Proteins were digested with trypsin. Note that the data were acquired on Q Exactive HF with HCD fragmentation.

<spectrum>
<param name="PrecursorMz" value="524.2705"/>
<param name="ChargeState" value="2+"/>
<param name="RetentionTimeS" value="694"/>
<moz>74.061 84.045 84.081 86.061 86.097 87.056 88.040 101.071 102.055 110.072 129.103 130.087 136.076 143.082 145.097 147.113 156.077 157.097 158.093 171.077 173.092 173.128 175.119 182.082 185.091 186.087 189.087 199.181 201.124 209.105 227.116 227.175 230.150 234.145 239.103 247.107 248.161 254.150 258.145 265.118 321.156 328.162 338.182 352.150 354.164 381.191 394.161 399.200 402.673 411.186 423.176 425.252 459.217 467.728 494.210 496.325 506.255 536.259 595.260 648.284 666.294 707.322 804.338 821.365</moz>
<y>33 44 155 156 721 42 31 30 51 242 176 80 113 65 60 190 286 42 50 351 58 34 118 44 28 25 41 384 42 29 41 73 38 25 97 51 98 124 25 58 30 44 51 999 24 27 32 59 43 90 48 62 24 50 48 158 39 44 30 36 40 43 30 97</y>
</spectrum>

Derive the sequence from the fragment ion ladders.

Since the precursor at m/z 524.2705 has charge 2+, its neutral mass is 1046.526 Da.

Here is the y series, read from the C-terminus and starting from water plus a proton (19.018):
y1 156.077: +137.059 = H
y2 227.116: +71.039 = A
y3 328.162: +101.046 = T
y4 399.200: +71.038 = A
y5 536.259: +137.059 = H
y7 707.322: +171.063 = a gap, perhaps G + N
y8 821.365: +114.043 = N
Step from the final y ion to the whole peptide (MH+): 226.17 = possibly L/I + L/I

Sequence with mass gaps: [226.17]N[171.063]HATAH.

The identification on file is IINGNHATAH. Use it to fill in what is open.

226.17 = II (calculated 226.168)
171.063 = GN (calculated 171.064)
Calculated mass 1046.526 Da; observed 1046.526 Da.

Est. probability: 99%
Peak assignments: 156.077 y_1, 227.116 y_2, 328.162 y_3, 399.200 y_4, 536.259 y_5, 707.322 y_7, 354.164 y_7^2+, 821.365 y_8, 411.186 y_8^2+, 467.728 y_9^2+, 227.175 b_2, 209.105 y_2-H2O, 381.191 y_4-H2O, 804.338 y_8-NH3, 402.673 y_8-NH3^2+, 459.217 y_9-NH3^2+, 199.181 a_2, 423.176 int. NGNH, 74.061 immonium T, 86.097 immonium L/I, 87.056 immonium N, 110.072 immonium H